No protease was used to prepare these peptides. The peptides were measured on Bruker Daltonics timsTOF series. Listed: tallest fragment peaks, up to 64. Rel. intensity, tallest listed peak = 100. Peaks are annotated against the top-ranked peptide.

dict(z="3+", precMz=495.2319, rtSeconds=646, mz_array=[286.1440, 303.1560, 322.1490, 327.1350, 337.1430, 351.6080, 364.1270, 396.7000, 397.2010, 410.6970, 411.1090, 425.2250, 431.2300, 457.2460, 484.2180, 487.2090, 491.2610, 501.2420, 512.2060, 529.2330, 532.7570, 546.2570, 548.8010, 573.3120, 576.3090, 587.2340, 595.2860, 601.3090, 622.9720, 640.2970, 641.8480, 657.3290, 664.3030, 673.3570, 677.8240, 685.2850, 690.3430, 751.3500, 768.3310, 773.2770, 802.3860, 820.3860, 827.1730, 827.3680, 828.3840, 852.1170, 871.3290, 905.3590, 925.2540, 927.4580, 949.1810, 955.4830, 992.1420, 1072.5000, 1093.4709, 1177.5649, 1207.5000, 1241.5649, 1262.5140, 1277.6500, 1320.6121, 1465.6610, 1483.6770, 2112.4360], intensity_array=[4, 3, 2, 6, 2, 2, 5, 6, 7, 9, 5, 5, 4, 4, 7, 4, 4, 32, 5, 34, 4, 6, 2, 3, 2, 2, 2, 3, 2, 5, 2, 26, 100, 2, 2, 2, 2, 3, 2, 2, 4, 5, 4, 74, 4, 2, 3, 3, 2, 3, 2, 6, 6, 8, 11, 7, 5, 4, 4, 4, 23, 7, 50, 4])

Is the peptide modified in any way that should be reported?
No, none to report.

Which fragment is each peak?
y3 +YRY = 501.2420 | y4 +Y = 664.3030 | y5 +Y = 827.3680 | b2 +RE = 286.1440 | b4 +QD = 529.2330 | b5 +K = 657.3290 | b6 +Y = 820.3860 | b6^2+ = 410.6970 | y3-NH3 = 484.2180 | b4-NH3 = 512.2060 | b5-NH3 = 640.2970 | b6-H2O = 802.3860 | prec = 1483.6770 | int YY = 327.1350 | y5 iso1 = 828.3840

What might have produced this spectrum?
* REQDKYYYRY (confidence 99%)

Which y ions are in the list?
y3, y4 and y5.